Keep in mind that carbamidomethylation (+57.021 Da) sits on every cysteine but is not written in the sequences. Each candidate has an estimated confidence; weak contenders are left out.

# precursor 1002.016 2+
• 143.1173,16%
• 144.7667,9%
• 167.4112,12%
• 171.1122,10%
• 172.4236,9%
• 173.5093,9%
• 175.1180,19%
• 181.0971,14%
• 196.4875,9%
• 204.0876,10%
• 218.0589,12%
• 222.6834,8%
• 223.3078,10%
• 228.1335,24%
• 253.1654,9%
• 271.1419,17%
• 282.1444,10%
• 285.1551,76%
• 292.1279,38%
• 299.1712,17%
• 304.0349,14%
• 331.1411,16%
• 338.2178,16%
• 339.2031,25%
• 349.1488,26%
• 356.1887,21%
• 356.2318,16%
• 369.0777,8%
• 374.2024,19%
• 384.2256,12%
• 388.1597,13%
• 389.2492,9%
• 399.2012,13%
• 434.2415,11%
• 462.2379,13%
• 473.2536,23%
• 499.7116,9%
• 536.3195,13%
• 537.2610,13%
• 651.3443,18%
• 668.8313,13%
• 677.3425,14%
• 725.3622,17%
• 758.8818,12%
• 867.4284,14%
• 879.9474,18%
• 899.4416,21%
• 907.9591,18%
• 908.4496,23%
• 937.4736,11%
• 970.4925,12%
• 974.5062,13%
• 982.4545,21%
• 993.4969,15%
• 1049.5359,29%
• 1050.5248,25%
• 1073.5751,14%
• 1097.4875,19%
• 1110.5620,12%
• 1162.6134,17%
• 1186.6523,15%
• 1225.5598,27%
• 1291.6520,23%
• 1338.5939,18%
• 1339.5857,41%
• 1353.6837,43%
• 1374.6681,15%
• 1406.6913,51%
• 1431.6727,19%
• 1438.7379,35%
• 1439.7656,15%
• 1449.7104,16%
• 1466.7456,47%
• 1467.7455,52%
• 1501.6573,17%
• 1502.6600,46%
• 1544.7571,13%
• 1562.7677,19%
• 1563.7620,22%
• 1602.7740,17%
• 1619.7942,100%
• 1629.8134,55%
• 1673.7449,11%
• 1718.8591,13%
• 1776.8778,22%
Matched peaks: y2-H2O (171.1122), b2 (228.1335), b3 (285.1551), internal YQ (292.1279), internal QGL (299.1712), internal YQG (349.1488), y4-H2O (356.1887), y4 (374.2024), b4 (384.2256), y5 (537.2610), b13-NH3²⁺ (668.8313), b13²⁺ (677.3425), b14-NH3²⁺ (725.3622), y17-NH3²⁺ (879.9474), b17-NH3²⁺ (899.4416), b17²⁺ (907.9591), b10-NH3 (937.4736), precursor-NH3²⁺ (993.4969), y9 (1049.5359), y10 (1162.6134), y11 (1291.6520), b13 (1353.6837), y12 (1406.6913), b14-NH3 (1449.7104), b14 (1466.7456), b14+i (1467.7455), y14-H2O (1544.7571), y14 (1562.7677), y14+i (1563.7620), y15-NH3 (1602.7740), y15 (1619.7942), b15 (1629.8134), y16 (1718.8591)
Hits:
1) INGVGGVDEIRDQIYQGLG 99%
Share of listed intensity explained: 52% | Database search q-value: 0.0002 | Source protein: Adenylate kinase (adk, A0A9E4U0F0) | Position in protein: 196-214 | Measured neutral mass: 2002.017 Da

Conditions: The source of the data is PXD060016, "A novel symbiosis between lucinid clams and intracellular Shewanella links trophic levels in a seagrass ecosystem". Conditions of this sample: organism: Loripes orbiculatus with symbionts (Candidatus Thiodiazotropha taylori, Shewanella sp.); material: gill tissue; setting: intertidal seagrass sediment. Proteolytic enzyme: trypsin. The instrument in this experiment was Q Exactive HF; ions were fragmented by HCD.